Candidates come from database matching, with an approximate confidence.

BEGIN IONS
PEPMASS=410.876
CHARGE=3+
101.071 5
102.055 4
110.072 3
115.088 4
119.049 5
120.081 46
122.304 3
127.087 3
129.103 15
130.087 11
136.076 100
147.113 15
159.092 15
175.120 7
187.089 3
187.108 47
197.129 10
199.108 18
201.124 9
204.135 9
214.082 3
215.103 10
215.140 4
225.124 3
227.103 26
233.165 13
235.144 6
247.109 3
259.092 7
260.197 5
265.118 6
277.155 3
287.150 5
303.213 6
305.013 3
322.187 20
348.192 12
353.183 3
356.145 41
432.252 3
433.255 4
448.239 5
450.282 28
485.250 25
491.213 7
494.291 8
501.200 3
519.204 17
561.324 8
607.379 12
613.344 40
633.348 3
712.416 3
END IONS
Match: PEEYVYFRK (0.99)
Explained intensity: 58%
Bonds covered: 7 of 8
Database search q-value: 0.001
Fragment ions: 102.055 imm(E), 120.081 imm(F), 129.103 y1-H2O, 130.087 y1-NH3, 136.076 imm(Y), 147.113 y1, 199.108 a2, 227.103 b2, 259.092 int(EE), 303.213 y2, 356.145 b3, 433.255 y3-NH3, 450.282 y3, 491.213 a4, 501.200 b4-H2O, 519.204 b4, 613.344 y4, 712.416 y5

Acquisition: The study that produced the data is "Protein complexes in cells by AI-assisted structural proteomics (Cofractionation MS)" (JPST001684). The biological material was derived from Bacillus subtilis subsp. subtilis str. 168. Recorded for this sample: strain: 168. Cleaved with trypsin. Acquired on Q Exactive.